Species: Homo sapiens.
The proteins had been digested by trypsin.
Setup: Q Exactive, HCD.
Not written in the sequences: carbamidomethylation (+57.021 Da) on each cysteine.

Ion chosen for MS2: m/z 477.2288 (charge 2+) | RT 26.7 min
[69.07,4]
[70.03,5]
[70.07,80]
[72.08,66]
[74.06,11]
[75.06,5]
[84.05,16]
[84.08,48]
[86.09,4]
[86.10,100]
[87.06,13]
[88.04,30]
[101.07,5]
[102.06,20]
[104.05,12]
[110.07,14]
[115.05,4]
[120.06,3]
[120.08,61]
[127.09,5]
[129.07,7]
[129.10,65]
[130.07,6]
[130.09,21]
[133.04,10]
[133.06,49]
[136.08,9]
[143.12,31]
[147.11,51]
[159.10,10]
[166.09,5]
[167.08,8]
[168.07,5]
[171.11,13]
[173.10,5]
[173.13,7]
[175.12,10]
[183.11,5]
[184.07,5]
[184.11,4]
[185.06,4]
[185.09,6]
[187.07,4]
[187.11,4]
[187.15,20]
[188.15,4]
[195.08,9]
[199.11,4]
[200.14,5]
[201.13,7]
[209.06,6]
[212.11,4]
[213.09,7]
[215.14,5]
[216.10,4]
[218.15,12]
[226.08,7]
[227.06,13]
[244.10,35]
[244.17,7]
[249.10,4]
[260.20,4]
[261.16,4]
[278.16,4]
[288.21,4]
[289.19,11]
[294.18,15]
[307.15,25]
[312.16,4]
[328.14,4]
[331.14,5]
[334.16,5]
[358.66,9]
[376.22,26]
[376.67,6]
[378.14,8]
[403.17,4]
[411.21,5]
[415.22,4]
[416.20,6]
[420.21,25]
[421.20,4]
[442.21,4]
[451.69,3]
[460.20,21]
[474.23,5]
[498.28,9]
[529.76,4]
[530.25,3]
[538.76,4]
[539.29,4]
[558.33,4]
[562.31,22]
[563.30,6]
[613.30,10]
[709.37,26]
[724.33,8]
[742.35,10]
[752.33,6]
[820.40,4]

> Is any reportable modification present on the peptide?
Nope.

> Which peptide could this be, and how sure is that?
1. NPEDGFFK	0.99

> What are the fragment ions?
  147.11 y1
  294.18 y2
  498.28 y4
  613.30 y5
  307.15 y5++
  742.35 y6
  420.21 y7++
  212.11 b2
  129.10 y1-H2O
  130.09 y1-NH3
  724.33 y6-H2O
  411.21 y7-H2O++
  195.08 b2-NH3
  87.06 a1
  184.11 a2
  70.07 imm(P)
  84.05 imm(E-H2O)
  84.08 imm(K-NH3)
  88.04 imm(D)
  102.06 imm(E)
  120.08 imm(F)

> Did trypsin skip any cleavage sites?
Count: 0.

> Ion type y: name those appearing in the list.
y1, y2, y4, y5, y6 and y7.